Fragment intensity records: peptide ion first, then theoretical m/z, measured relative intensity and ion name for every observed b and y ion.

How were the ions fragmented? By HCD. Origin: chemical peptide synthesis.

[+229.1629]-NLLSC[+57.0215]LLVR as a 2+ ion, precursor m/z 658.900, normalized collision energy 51
```
1) 175.119 ... 839 y1
2) 274.187 ... 120 y2
3) 344.213 ... 959 b1
4) 387.271 ... 80 y3
5) 457.297 ... 999 b2
6) 500.355 ... 60 y4
7) 570.381 ... 569 b3
8) 657.413 ... 410 b4
9) 660.386 ... 40 y5
10) 747.418 ... 60 y6
11) 817.444 ... 180 b5
12) 860.502 ... 40 y7
13) 930.528 ... 20 b6
14) 973.586 ... 20 y8
```

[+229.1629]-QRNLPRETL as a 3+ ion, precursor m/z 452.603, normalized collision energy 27
```
1) 132.102 ... 635 y1
2) 233.150 ... 243 y2
3) 257.669 ... 580 b2^2
4) 314.690 ... 446 b3^2
5) 371.232 ... 405 b4^2
6) 615.346 ... 999 y5
7) 728.430 ... 230 y6
8) 842.473 ... 122 y7
```

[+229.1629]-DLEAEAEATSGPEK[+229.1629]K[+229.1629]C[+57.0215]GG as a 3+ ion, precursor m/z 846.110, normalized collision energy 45
```
1) 293.091 ... 10 y3
2) 345.197 ... 999 b1
3) 458.281 ... 240 b2
4) 504.307 ... 10 y5^2
5) 587.324 ... 440 b3
6) 650.349 ... 60 y4
7) 658.361 ... 230 b4
8) 787.404 ... 250 b5
9) 858.441 ... 110 b6
10) 987.483 ... 80 b7
11) 1007.607 ... 20 y5
12) 1058.520 ... 20 b8
```